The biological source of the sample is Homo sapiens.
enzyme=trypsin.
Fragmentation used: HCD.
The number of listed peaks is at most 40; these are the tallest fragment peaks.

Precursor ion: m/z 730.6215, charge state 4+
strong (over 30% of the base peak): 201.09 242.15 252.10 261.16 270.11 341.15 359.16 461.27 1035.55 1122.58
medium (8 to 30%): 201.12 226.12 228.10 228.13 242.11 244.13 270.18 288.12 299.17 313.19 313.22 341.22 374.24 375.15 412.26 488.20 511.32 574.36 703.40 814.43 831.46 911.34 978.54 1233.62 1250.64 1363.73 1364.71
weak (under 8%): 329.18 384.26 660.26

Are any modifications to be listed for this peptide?
Yes. To be listed: acetylation on the N-terminus.

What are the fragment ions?
b3-H2O (270.11) | b4-H2O (341.15) | y10 (1122.58) | y4 (461.27) | int LQ (242.15) | y9 (1035.55) | y2 (261.16) | b2 (201.09) | b4 (359.16) | b3 (288.12) | y5 (574.36) | y6 (703.40) | y11 (1250.64) | y7 (831.46) | int LN (228.13) | y12 (1363.73) | y11-NH3 (1233.62) | int VLQ (341.22) | y3 (374.24) | y8 (978.54) | b5 (488.20) | y2-NH3 (244.13) | y7-NH3 (814.43) | int TV (201.12) | int SSAE (375.15) | int ALAG (313.19) | int LQS (329.18)

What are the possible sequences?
{"(+42.01)-ASSAEGDEGTVVALAGVLQSGFQELSLNK": "confident"}